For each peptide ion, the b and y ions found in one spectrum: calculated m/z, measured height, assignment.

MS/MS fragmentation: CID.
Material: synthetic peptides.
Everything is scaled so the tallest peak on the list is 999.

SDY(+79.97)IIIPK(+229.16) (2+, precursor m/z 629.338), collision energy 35
376.28	30	y1
446.10	20	b3
473.33	999	y2
559.18	70	b4
585.82	10	y7(2+)
586.41	160	y3
672.26	230	b5
699.50	60	y4
785.35	779	b6
882.40	20	b7

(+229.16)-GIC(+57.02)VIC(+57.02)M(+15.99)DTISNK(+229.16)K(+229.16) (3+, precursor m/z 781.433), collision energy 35
574.87	999	y6(2+)
659.37	200	b4
934.61	400	y4

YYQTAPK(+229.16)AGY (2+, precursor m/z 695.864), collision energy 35
327.13	20	b2
382.73	10	y5(2+)
455.19	60	b3
532.80	80	y8(2+)
541.30	10	b7(2+)
556.24	70	b4
576.82	60	b8(2+)
605.33	160	b9(2+)
614.33	40	y9(2+)
627.28	370	b5
764.45	999	y5
835.49	100	y6
936.54	100	y7
1064.59	10	y8

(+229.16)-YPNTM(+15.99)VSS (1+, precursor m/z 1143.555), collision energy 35
393.23	180	b1
490.29	40	b2
540.23	20	y5
604.33	100	b3
705.38	230	b4
751.33	999	y7
852.41	320	b5
951.48	619	b6
1038.51	509	b7

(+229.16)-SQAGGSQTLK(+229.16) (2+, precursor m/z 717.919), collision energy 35
317.20	189	b1
376.28	999	y1
431.76	108	y6(2+)
445.26	459	b2
489.36	297	y2
516.30	351	b3
559.82	81	y9(2+)
573.32	243	b4
590.41	351	y3
630.34	216	b5
717.37	27	b6
805.50	108	y5
845.43	216	b7
862.52	270	y6
919.54	513	y7
946.48	297	b8
990.58	378	y8
1059.56	486	b9
1118.64	189	y9

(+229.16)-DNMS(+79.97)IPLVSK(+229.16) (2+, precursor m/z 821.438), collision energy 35
376.28	10	y1
463.31	10	y2
757.28	20	b4
772.51	999	y5
885.60	20	y6

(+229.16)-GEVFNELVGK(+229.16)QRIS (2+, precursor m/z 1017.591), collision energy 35
287.19	10	b1
375.24	20	y3
416.23	240	b2
503.29	40	y4
515.30	180	b3
565.37	20	y8(2+)
629.89	70	y9(2+)
662.37	160	b4
686.91	50	y10(2+)
760.44	60	y11(2+)
766.45	80	b10(2+)
776.41	300	b5
809.98	230	y12(2+)
830.48	130	b11(2+)
860.55	90	y5
874.50	70	y13(2+)
905.46	519	b6
908.53	969	b12(2+)
917.57	629	y6
965.07	999	b13(2+)
1018.54	90	b7
1117.61	340	b8
1129.73	360	y8
1174.63	60	b9
1258.77	130	y9
1372.81	160	y10
1519.88	200	y11
1531.89	70	b10
1618.95	110	y12
1659.95	30	b11
1747.99	30	y13
1816.05	20	b12

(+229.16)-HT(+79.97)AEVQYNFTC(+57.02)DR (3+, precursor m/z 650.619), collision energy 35
225.59	30	y3(2+)
290.15	10	y2
310.14	30	b3(2+)
349.65	30	y5(2+)
367.23	40	b1
374.67	300	b4(2+)
406.67	30	y6(2+)
424.20	280	b5(2+)
450.18	240	y3
488.20	999	y7(2+)
548.24	100	b2
551.22	400	y4
552.23	190	y8(2+)
569.76	320	b7(2+)
601.77	819	y9(2+)
619.28	220	b3
626.78	599	b8(2+)
666.29	40	y10(2+)
698.29	340	y5
700.32	380	b9(2+)
701.81	90	y11(2+)
748.32	320	b4
750.84	70	b10(2+)
792.31	20	y12(2+)
812.34	410	y6
830.86	30	b11(2+)
847.39	250	b5
888.37	190	b12(2+)
975.40	579	y7
1103.46	90	y8
1138.51	20	b7
1202.53	30	y9

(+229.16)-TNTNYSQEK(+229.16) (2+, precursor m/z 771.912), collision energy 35
331.22	154	b1
376.28	884	y1
442.24	77	y5(2+)
445.26	307	b2
505.32	192	y2
546.31	230	b3
633.38	307	y3
660.35	615	b4
720.41	999	y4
823.41	500	b5
883.47	461	y5
910.45	230	b6
997.52	423	y6
1038.51	307	b7
1098.56	346	y7
1167.55	807	b8
1212.61	653	y8

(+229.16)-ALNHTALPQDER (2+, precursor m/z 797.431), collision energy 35
301.21	160	b1
304.16	719	y2
414.29	150	b2
419.19	50	y3
528.33	270	b3
588.34	10	b9(2+)
590.79	10	y10(2+)
644.30	679	y5
645.85	170	b10(2+)
647.33	40	y11(2+)
665.39	230	b4
710.38	50	b11(2+)
757.38	240	y6
766.44	470	b5
828.42	240	y7
837.48	360	b6
929.47	330	y8
950.56	989	b7
1066.53	250	y9
1175.67	40	b9
1180.57	250	y10
1290.70	999	b10
1293.65	150	y11
1419.74	150	b11

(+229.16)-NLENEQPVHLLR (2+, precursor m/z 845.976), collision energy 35
344.21	454	b1
401.29	91	y3
457.30	363	b2
538.35	182	y4
586.34	636	b3
617.83	91	y10(2+)
637.41	454	y5
645.84	636	b9(2+)
674.37	272	y11(2+)
700.38	545	b4
702.38	545	b10(2+)
734.47	999	y6
758.92	363	b11(2+)
829.43	908	b5
862.53	636	y7
957.48	999	b6
991.57	363	y8
1054.54	182	b7
1105.61	726	y9
1153.61	636	b8
1234.65	545	y10
1290.66	182	b9
1347.74	545	y11
1403.75	182	b10
1516.83	454	b11